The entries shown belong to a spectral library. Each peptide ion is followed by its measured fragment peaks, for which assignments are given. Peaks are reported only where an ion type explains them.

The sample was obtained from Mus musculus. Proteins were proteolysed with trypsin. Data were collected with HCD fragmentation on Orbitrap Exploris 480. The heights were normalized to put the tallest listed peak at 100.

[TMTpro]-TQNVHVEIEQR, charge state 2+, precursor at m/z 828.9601
175.12 83 = y(1) / 237.14 15 = int(VH) / 286.15 29 = y(2)-NH3 / 303.18 100 = y(2) / 305.22 33 = intact tag
406.27 23 = b(1) / 432.23 15 = y(3) / 442.75 43 = b(5)^2 / 479.27 14 = int(HVEI) / 492.29 19 = b(6)^2
534.33 20 = b(2) / 545.31 71 = y(4) / 556.81 51 = b(7)^2 / 620.37 13 = a(3) / 648.37 54 = b(3)
674.35 30 = y(5) / 677.87 19 = b(9)^2 / 719.44 25 = a(4) / 747.44 88 = b(4) / 773.42 49 = y(6)
820.45 34 = p-NH3^2 / 884.50 55 = b(5) / 893.46 14 = y(7)-NH3 / 910.48 49 = y(7) / 983.57 20 = b(6)
1009.55 27 = y(8) / 1106.57 13 = y(9)-NH3 / 1112.61 30 = b(7) / 1123.60 27 = y(9) / 1251.66 31 = y(10)
1354.74 17 = b(9)
Certainty: almost certain

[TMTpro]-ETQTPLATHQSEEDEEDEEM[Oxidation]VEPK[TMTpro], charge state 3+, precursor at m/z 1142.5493
239.12 2 = int(TH) / 266.13 3 = int(HQ) / 305.22 5 = intact tag / 367.18 3 = int(THQ) / 406.27 2 = a(1)
434.26 12 = b(1) / 451.32 11 = y(1) / 535.31 5 = b(2) / 548.38 100 = y(2) / 635.37 3 = a(3)
642.36 5 = b(9)^2 / 648.35 2 = int(PLATHQ) / 659.41 15 = y(3)-H2O / 663.37 16 = b(3) / 677.42 17 = y(3)
706.38 10 = b(10)^2 / 736.42 4 = a(4) / 740.89 2 = b(11)-H2O^2 / 746.41 6 = b(4)-H2O / 749.90 6 = b(11)^2
764.42 40 = b(4) / 776.49 7 = y(4) / 805.42 5 = b(12)-H2O^2 / 814.42 4 = b(12)^2 / 859.53 7 = y(5)-CH4SO
878.94 4 = b(13)^2 / 923.53 3 = y(5) / 927.45 2 = b(14)-H2O^2 / 936.46 9 = b(14)^2 / 946.56 4 = a(6)
974.56 14 = b(6) / 988.57 2 = y(6)-CH4SO / 1000.98 4 = b(15)^2 / 1045.59 17 = b(7) / 1065.50 3 = b(16)^2
1114.01 3 = b(17)-H2O^2 / 1117.61 3 = y(7)-CH4SO / 1123.02 8 = b(17)^2 / 1128.64 7 = b(8)-H2O / 1146.64 16 = b(8)
1181.62 3 = y(7) / 1187.54 5 = b(18)^2 / 1232.64 3 = y(8)-CH4SO / 1243.55 3 = b(19)-NH3^2 / 1252.06 6 = b(19)^2
1283.70 6 = b(9) / 1325.58 2 = b(20)^2 / 1490.73 3 = y(10)-CH4SO
Certainty: almost certain

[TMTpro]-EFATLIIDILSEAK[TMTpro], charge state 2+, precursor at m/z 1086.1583
120.08 21 = imm(F) / 305.22 29 = intact tag / 434.26 24 = b(1) / 451.32 100 = y(1) / 522.36 17 = y(2)
581.33 19 = b(2) / 652.37 21 = b(3) / 735.41 8 = b(4)-H2O / 738.44 24 = y(4) / 753.42 35 = b(4)
838.51 8 = a(5) / 848.49 15 = b(5)-H2O / 851.52 15 = y(5) / 866.50 41 = b(5) / 964.61 10 = y(6)
979.59 36 = b(6) / 1079.64 9 = y(7) / 1092.67 15 = b(7) / 1192.72 11 = y(8) / 1207.70 27 = b(8)
1305.81 8 = y(9) / 1320.79 12 = b(9) / 1433.87 8 = b(10)
Certainty: almost certain

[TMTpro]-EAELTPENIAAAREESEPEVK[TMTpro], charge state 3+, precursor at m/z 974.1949
227.10 11 = int(PE) / 305.22 28 = intact tag / 341.15 18 = int(PEN) / 406.27 14 = a(1) / 434.26 72 = b(1)
451.32 71 = y(1) / 505.30 29 = b(2) / 550.39 34 = y(2) / 606.35 12 = a(3) / 634.34 78 = b(3)
719.43 9 = a(4) / 747.43 64 = b(4) / 776.49 92 = y(4) / 820.48 9 = a(5) / 830.47 17 = b(5)-H2O
848.48 100 = b(5) / 924.00 11 = y(14)^2 / 924.51 15 = y(14)^2 13C / 965.01 8 = b(15)^2 / 965.51 10 = b(15)^2 13C
968.52 19 = p-NH3^3 / 992.57 17 = y(6) / 1037.05 25 = y(16)^2 / 1037.55 48 = y(16)^2 13C / 1073.04 15 = b(17)^2
1074.57 12 = b(7) / 1087.58 11 = y(17)^2 / 1088.08 24 = y(17)^2 13C / 1144.12 9 = y(18)^2 / 1144.62 19 = y(18)^2 13C
1186.09 14 = b(19)^2 / 1186.59 34 = b(19)^2 13C / 1188.62 12 = b(8) / 1235.63 8 = b(20)^2 / 1244.16 9 = y(20)^2
1619.87 8 = y(12) / 2073.09 12 = y(16) / 2074.10 23 = y(16) 13C
Certainty: almost certain